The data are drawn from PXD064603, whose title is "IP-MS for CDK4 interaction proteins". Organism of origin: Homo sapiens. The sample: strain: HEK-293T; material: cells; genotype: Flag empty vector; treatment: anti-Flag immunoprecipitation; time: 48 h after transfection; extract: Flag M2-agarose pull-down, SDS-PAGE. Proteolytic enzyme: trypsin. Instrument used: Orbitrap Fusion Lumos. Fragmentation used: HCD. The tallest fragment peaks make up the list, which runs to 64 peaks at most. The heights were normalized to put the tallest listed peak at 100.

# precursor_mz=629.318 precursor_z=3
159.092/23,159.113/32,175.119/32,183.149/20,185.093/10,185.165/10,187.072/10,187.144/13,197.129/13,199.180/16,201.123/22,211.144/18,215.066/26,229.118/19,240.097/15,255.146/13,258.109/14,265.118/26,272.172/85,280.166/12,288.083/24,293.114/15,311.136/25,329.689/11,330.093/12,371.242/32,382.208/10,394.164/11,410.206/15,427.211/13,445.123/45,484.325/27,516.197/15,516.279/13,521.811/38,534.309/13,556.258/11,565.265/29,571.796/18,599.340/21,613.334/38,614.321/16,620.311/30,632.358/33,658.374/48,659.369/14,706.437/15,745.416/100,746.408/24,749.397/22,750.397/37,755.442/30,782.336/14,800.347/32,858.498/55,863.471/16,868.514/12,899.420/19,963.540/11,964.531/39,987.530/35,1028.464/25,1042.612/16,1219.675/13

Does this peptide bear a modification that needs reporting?
Yes. To be listed: propionamide on C13.

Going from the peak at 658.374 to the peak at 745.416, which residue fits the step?
The match is serine (S): gap 87.042, residue mass 87.032.

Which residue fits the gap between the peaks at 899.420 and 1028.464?
Observed difference: 129.044. Matching residue: glutamate (E). Residue mass: 129.043.

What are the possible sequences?
  EQAVEGGEVELSC[Propionamide]LVPR: 0.90

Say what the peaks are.
y6	745.416
y2	272.172
y7	858.498
y5	658.374
y8	987.530
y1	175.119
b8	800.347
y3	371.242
y4	484.325
b3-H2O	311.136
b10	1028.464
b9	899.420
b2-H2O	240.097
b4-H2O	410.206
b2	258.109
b8-H2O	782.336
y2-NH3	255.146
y5 2+	329.689

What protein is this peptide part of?
Cell adhesion molecule 4 (CADM4, Q8NFZ8), residues 133 to 149.

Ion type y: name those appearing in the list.
y1, y2, y3, y4, y5, y6, y7 and y8.

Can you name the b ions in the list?
b2, b8, b9 and b10.